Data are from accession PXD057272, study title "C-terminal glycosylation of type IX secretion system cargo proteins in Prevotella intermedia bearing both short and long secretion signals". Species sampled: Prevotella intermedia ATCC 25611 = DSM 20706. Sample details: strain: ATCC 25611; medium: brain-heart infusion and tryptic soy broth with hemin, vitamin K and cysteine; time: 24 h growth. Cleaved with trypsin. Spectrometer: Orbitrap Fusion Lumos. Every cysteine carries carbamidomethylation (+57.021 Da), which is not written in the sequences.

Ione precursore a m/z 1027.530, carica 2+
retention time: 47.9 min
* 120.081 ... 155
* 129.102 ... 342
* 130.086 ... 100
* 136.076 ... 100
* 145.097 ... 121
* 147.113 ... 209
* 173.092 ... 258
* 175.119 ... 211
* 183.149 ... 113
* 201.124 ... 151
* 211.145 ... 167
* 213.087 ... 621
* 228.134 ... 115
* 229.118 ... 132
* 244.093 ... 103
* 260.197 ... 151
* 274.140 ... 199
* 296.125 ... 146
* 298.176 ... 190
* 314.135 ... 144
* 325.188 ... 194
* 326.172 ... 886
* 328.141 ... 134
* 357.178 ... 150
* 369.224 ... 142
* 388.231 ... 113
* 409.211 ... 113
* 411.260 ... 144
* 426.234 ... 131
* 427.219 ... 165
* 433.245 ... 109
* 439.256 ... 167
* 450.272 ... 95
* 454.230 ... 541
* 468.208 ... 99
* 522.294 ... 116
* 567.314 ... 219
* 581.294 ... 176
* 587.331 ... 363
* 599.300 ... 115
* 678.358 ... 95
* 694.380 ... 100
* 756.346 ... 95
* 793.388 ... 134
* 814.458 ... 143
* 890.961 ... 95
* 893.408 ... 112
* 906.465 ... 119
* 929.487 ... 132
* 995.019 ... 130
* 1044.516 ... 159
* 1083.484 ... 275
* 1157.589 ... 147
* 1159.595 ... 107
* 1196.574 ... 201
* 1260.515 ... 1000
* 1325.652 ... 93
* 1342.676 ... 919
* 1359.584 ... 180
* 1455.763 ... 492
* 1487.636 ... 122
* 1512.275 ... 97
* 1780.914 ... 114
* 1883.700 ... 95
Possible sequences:
#1 TATPDIIGQLDDNIHW[Trp->Kynurenin]IK [highly likely]
Modifications: oxidation to kynurenine on W16
Formula: C91H144N24O30
Share of listed intensity explained: 49%
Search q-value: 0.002
Protein match: Urocanate hydratase (hutU, A0A2A6EE48)
Organism: Prevotella intermedia
Precursor neutral mass: 2053.045 Da
Marked peaks:
* 120.081 ... 155 [n/a]
* 129.102 ... 342 [y(1)-H2O]
* 130.086 ... 100 [y(1)-NH3]
* 136.076 ... 100 [n/a]
* 145.097 ... 121 [a(2)]
* 147.113 ... 209 [y(1)]
* 173.092 ... 258 [b(2)]
* 175.119 ... 211 [n/a]
* 183.149 ... 113 [n/a]
* 201.124 ... 151 [n/a]
* 211.145 ... 167 [n/a]
* 213.087 ... 621 [n/a]
* 228.134 ... 115 [n/a]
* 229.118 ... 132 [n/a]
* 244.093 ... 103 [n/a]
* 260.197 ... 151 [y(2)]
* 274.140 ... 199 [b(3)]
* 296.125 ... 146 [internal-TPD-H2O]
* 298.176 ... 190 [n/a]
* 314.135 ... 144 [internal-TPD]
* 325.188 ... 194 [n/a]
* 326.172 ... 886 [internal-PDI]
* 328.141 ... 134 [n/a]
* 357.178 ... 150 [internal-QLD]
* 369.224 ... 142 [n/a]
* 388.231 ... 113 [n/a]
* 409.211 ... 113 [n/a]
* 411.260 ... 144 [n/a]
* 426.234 ... 131 [n/a]
* 427.219 ... 165 [internal-TPDI]
* 433.245 ... 109 [y(3)-NH3]
* 439.256 ... 167 [internal-PDII]
* 450.272 ... 95 [y(3)]
* 454.230 ... 541 [n/a]
* 468.208 ... 99 [b(5)-H2O]
* 522.294 ... 116 [n/a]
* 567.314 ... 219 [n/a]
* 581.294 ... 176 [b(6)-H2O]
* 587.331 ... 363 [y(4)]
* 599.300 ... 115 [b(6)]
* 678.358 ... 95 [n/a]
* 694.380 ... 100 [b(7)-H2O]
* 756.346 ... 95 [n/a]
* 793.388 ... 134 [n/a]
* 814.458 ... 143 [y(6)]
* 890.961 ... 95 [y(15)(2+)]
* 893.408 ... 112 [n/a]
* 906.465 ... 119 [n/a]
* 929.487 ... 132 [y(7)]
* 995.019 ... 130 [n/a]
* 1044.516 ... 159 [y(8)]
* 1083.484 ... 275 [n/a]
* 1157.589 ... 147 [y(9)]
* 1159.595 ... 107 [n/a]
* 1196.574 ... 201 [n/a]
* 1260.515 ... 1000 [n/a]
* 1325.652 ... 93 [y(11)-NH3]
* 1342.676 ... 919 [y(11)]
* 1359.584 ... 180 [n/a]
* 1455.763 ... 492 [y(12)]
* 1487.636 ... 122 [n/a]
* 1512.275 ... 97 [n/a]
* 1780.914 ... 114 [y(15)]
* 1883.700 ... 95 [n/a]